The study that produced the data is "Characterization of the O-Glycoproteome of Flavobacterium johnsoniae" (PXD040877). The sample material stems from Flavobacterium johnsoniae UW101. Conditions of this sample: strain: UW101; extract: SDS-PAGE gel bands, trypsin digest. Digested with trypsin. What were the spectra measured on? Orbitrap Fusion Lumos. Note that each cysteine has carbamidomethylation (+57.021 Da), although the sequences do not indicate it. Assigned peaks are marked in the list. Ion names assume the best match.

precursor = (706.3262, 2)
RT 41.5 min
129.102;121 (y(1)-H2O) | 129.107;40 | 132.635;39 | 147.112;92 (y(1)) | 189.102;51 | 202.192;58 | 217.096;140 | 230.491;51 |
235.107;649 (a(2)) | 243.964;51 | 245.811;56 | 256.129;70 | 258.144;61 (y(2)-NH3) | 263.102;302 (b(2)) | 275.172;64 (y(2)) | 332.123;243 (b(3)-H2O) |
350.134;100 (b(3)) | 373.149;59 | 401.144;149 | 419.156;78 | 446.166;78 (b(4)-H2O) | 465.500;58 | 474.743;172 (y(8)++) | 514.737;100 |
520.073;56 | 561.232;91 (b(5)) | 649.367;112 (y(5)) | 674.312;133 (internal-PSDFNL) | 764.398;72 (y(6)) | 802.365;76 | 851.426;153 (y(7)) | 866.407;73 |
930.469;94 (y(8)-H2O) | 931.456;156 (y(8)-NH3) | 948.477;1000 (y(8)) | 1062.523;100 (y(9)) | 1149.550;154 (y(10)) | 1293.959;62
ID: N[+0.9840]FSNPSDFNLQK (confidence 99%)
Monoisotopic mass: 1410.6416 Da | Precursor mass error: -2.6 ppm | Intensity explained: 76% | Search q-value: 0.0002 | Organism: Flavobacterium johnsoniae | Measured neutral mass: 1410.638 Da | Stretches of unproven order: N1-F2, F8-L10